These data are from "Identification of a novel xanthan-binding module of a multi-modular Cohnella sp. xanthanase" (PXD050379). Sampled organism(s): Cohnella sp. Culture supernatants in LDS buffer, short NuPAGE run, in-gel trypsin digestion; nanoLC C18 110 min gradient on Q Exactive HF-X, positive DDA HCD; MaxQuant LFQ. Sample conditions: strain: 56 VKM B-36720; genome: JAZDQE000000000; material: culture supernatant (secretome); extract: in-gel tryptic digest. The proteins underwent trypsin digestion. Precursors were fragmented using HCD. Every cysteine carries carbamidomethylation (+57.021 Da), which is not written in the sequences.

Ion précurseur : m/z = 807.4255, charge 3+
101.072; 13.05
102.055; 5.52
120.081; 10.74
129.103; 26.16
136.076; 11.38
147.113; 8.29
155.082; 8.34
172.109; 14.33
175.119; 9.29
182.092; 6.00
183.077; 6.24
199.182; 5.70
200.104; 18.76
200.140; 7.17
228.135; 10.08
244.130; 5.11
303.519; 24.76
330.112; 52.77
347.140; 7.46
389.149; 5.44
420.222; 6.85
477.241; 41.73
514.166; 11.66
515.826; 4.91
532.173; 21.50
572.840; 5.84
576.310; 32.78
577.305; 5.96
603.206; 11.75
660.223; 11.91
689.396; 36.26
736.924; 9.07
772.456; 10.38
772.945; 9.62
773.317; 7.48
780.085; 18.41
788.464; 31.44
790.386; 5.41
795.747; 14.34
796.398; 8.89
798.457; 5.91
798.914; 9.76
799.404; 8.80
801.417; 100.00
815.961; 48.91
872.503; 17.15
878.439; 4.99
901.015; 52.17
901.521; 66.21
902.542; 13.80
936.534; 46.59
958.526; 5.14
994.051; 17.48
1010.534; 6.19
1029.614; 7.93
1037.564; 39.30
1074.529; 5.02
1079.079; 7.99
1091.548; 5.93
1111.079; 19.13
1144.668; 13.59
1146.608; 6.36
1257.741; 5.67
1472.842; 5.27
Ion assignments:
175.12	y1
420.22	y4
477.24	y5
576.31	y6
689.40	y7
788.46	y8
1144.67	y11
572.84	y11^2+
1472.84	y14
736.92	y14^2+
815.96	y16^2+
872.50	y17^2+
901.02	y18^2+
936.53	y19^2+
994.05	y20^2+
1037.56	y21^2+
1111.08	y22^2+
1146.61	y23^2+
200.10	b2
347.14	b3
1079.08	y22-64^2+
182.09	b2-18
183.08	b2-17
330.11	b3-17
532.17	b5-17
603.21	b6-17
773.32	b8-17
101.07	a1
172.11	a2
801.42	precursor-18^3+
244.13	int. DK
901.52	y18^2+ isotope
Best match: QAM[+15.9949]SDAGLSASQIDKIVLVGGSTR
Conf.: very high, 99%
PTMs: oxidation on M3
Elemental formula: C100H174N30O37S
Theoretical neutral mass: 2419.2377 Da
Intensity explained: 72%
Bonds covered: 16 of 23
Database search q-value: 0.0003
From protein: Chaperone protein DnaK (dnaK, A0ABT6TL40)
Order not fixed by the main ion series: S9-A10, S11-I13, D14-I16, G21-T23